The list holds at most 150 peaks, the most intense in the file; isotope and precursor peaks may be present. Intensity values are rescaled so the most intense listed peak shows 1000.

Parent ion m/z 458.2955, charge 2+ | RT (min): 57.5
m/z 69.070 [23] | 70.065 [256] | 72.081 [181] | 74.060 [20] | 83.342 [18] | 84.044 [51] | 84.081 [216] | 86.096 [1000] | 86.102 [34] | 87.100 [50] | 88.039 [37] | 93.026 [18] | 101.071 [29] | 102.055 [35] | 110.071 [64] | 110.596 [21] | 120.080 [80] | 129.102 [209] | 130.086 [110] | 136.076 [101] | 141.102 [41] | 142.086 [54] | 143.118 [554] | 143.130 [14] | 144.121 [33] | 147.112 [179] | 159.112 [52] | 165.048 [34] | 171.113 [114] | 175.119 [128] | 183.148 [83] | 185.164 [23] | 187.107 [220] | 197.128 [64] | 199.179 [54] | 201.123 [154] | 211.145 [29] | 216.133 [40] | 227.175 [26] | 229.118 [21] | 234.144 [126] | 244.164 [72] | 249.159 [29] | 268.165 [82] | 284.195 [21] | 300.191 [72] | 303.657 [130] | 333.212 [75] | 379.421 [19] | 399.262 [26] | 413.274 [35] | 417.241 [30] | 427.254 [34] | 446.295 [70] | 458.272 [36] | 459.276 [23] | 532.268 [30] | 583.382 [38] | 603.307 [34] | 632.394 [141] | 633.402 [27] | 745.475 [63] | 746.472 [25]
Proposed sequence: GLIK[+58.0055]LVSK (more likely than not)
Identified fragments:
72.081,imm. V
84.081,imm. K-NH3
86.096,imm. L/I
87.100,imm. L/I isotope
129.102,y1-H2O
130.086,y1-NH3
143.118,a2
144.121,a2 isotope
147.112,y1
159.112,int VS-CO
171.113,b2
187.107,int VS
199.179,int LI-CO
216.133,y2-H2O
227.175,int LI
234.144,y2
284.195,b3
300.191,int IK[+58.0055]
333.212,y3
413.274,int LIK[+58.0055]
446.295,y4
583.382,b5
632.394,y5
633.402,y5 isotope
745.475,y6
746.472,y6 isotope

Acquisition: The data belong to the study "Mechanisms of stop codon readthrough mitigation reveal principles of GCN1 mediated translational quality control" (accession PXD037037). Species in the dataset: Caenorhabditis elegans and Homo sapiens. The protein sample was treated with trypsin for digestion. The peptide ions were fragmented by HCD; the mass spectrometer was Q Exactive HF.